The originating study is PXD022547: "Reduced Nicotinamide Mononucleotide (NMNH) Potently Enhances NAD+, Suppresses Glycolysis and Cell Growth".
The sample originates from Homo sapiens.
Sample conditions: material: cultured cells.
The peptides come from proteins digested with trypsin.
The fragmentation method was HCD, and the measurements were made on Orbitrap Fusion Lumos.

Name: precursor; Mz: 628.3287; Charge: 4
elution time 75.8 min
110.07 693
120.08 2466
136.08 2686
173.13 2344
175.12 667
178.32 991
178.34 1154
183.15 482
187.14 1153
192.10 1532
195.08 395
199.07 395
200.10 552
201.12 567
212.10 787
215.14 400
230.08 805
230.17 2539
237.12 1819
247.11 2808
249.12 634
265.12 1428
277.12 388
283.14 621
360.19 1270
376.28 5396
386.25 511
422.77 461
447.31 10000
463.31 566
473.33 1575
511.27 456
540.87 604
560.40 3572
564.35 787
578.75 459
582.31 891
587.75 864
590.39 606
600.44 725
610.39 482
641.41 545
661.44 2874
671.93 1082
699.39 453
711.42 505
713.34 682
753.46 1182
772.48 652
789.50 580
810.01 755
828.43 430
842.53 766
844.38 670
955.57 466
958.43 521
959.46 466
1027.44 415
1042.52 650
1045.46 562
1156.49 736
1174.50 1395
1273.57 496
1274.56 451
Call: YTLPLYHAMMGGSEVAQTLAK(tmt)
Confidence in the match: 0.90
Modified residues: a TMT 6/10/11-plex tag on K21
Calculated mass: 2509.2912 Da
Precursor error: -2.2 ppm
Protein match: Aminopeptidase B (RNPEP, Q9H4A4)
Position in protein: 603-623
Taxon: Homo sapiens
Residues the ladder does not order: Y1-T2, L3-A16
Peak annotations:
  110.07 H immonium
  136.08 Y immonium
  187.14 TL-CO internal
  200.10 AQ internal
  215.14 TL internal
  230.17 tag ion
  237.12 a2
  247.11 b2-H2O
  265.12 b2
  360.19 b3-H2O
  376.28 y1
  447.31 y2
  511.27 PLYH internal
  560.40 y3
  582.31 PLYHA internal
  661.44 y4
  713.34 PLYHAM internal
  772.48 y5-NH3
  789.50 y5
  842.53 y6-H2O